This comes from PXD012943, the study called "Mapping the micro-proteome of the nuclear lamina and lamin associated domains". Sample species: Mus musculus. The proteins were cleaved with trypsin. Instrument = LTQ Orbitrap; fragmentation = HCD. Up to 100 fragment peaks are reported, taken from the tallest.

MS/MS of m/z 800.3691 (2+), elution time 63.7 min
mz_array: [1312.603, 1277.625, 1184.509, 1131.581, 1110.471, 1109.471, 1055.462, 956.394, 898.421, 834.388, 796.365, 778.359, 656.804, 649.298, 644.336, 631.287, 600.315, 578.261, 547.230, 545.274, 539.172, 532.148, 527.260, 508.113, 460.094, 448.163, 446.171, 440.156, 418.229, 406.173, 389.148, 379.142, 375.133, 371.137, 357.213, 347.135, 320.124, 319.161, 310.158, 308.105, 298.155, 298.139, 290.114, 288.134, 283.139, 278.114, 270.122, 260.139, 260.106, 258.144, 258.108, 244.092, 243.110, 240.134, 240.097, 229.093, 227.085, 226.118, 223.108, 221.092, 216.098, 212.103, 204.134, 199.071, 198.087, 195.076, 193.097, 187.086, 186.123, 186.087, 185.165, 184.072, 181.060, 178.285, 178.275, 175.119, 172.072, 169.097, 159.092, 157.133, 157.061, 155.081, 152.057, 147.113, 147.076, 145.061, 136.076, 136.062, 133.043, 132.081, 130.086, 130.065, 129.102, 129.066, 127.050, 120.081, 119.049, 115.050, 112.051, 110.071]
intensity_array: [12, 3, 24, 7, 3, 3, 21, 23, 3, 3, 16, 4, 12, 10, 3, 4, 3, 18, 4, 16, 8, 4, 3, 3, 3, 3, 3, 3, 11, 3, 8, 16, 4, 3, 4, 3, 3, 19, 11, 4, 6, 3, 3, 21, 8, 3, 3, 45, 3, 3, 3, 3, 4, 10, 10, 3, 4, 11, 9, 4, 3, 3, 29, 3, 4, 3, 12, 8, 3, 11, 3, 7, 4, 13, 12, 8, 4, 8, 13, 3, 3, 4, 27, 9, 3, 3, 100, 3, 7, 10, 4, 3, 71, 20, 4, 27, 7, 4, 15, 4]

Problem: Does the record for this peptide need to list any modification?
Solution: Yes. To report: carbamidomethylation on C6 and carbamidomethylation on C9.

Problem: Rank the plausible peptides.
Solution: TWKEVC(cam)FAC(cam)VDGK
ID confidence: 0.99

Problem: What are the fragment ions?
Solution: 120.081 is immonium F | 129.102 is y1-H2O | 130.086 is y1-NH3 | 133.043 is immonium C(cam) | 147.113 is y1 | 159.092 is immonium W | 186.123 is y2-H2O | 204.134 is y2 | 260.139 is a2 | 270.122 is b2-H2O | 288.134 is b2 | 319.161 is y3 | 357.213 is internal KEV | 371.137 is internal EVC(cam)-H2O | 375.133 is internal C(cam)VD | 379.142 is internal C(cam)FA | 389.148 is internal EVC(cam) | 418.229 is y4 | 446.171 is internal AC(cam)VD | 527.260 is b4-H2O | 539.172 is internal C(cam)FAC(cam) | 545.274 is b4 | 578.261 is y5 | 631.287 is y6-H2O | 644.336 is b5 | 649.298 is y6 | 656.804 is y11 2+ | 778.359 is y7-H2O | 796.365 is y7 | 956.394 is y8 | 1055.462 is y9 | 1184.509 is y10 | 1312.603 is y11

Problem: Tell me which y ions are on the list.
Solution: y1, y2, y3, y4, y5, y6, y7, y8, y9, y10 and y11.

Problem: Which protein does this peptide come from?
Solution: Clathrin heavy chain 1 (Cltc, Q68FD5), residues 1252 to 1264; the same sequence is also encoded elsewhere (other genes: 1).

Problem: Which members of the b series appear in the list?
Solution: b2, b4 and b5.

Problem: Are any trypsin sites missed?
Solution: Missed cleavages: 1; C-terminal to K3.